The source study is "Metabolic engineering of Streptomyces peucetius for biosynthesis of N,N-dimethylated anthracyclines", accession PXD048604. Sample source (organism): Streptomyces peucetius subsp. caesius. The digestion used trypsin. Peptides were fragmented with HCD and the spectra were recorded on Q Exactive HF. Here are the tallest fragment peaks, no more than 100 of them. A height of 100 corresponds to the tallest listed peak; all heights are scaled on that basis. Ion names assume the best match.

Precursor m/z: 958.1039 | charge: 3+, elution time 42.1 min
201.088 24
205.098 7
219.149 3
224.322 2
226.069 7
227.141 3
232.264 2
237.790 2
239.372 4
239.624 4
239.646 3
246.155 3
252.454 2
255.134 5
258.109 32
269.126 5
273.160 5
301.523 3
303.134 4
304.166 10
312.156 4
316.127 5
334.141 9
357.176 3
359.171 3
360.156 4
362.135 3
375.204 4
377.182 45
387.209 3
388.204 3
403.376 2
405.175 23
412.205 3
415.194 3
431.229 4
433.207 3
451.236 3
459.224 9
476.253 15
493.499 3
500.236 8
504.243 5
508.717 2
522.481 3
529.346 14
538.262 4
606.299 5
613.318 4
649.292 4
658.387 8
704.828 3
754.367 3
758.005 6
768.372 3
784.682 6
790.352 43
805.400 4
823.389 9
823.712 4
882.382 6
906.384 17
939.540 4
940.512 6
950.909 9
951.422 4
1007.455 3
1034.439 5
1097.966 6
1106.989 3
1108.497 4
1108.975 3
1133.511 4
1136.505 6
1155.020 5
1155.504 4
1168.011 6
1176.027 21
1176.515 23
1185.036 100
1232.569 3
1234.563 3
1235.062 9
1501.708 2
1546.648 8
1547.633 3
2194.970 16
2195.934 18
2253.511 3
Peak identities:
mz,ion
1185.036,y22(2+)
377.182,a4
258.109,b3
201.088,b2
1176.515,y22-NH3(2+)
405.175,b4
1176.027,y22-H2O(2+)
476.253,a5
304.166,int(GFV)
334.141,int(EGF)
1235.062,y23(2+)+i
950.909,y16(2+)
1168.011,b23(2+)
882.382,y15(2+)
1136.505,y21(2+)
316.127,int(EGF-H2O)
269.126,int(PGGG)
504.243,b5
538.262,y4
805.400,y6-H2O
649.292,y5-H2O
1234.563,y23(2+)
412.205,y6(2+)
433.207,int(EGFV)
1007.455,y17(2+)
Candidate: AEGFVPGGGSLHNMMSAHGPDRETFDR
P(correct): 90%
Modifications: none
Elemental formula: C121H182N38O40S2
Calculated mass: 2871.2817 Da
Precursor mass error: +2.8 ppm
Share of listed intensity explained: 52%
Cleavages seen: 10 of 26
Taxon: Streptomyces peucetius